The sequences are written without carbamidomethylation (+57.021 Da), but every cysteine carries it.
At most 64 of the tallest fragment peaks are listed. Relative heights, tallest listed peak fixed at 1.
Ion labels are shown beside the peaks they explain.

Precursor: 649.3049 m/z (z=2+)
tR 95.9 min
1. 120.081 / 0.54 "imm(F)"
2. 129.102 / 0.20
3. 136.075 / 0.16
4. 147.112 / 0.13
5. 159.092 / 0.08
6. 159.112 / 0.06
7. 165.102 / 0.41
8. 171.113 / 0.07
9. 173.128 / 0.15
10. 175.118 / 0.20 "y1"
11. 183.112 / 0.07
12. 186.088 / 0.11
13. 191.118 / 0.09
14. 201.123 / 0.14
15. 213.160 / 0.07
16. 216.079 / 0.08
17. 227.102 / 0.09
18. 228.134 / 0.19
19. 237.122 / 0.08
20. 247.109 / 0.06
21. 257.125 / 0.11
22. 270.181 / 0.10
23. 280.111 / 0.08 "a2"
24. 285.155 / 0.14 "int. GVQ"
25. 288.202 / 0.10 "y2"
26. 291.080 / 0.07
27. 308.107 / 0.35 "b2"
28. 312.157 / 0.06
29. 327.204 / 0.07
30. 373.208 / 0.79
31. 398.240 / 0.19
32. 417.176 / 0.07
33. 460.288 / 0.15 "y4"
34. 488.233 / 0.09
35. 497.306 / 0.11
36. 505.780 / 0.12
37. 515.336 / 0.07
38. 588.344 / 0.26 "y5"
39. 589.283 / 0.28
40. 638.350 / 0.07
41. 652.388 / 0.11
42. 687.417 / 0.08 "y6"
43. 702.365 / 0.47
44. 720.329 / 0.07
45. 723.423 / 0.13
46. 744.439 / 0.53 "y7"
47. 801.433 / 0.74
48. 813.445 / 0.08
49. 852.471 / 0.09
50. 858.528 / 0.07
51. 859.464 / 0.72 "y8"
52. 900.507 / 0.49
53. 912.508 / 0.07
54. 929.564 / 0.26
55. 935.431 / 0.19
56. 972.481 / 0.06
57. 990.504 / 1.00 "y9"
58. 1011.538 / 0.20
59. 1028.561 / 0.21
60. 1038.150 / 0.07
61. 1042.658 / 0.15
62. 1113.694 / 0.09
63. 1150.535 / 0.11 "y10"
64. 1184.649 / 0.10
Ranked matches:
- FCMDGVQTALR, secure
Modified residues: only the fixed ones
Precursor mass error: -0.2 ppm
Share of listed intensity explained: 34%
Bond coverage: 9 of 10
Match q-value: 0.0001
Protein's organism: Homo sapiens
Neutral mass: 1296.595 Da

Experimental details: Sample from Homo sapiens. Conditions of this sample: strain: HEK293T; material: cells; genotype: 3x-FLAG empty vector; treatment: anti-FLAG pull-down; extract: anti-FLAG immunoprecipitation. Digestion protease: trypsin. Instrument: Orbitrap Fusion, HCD.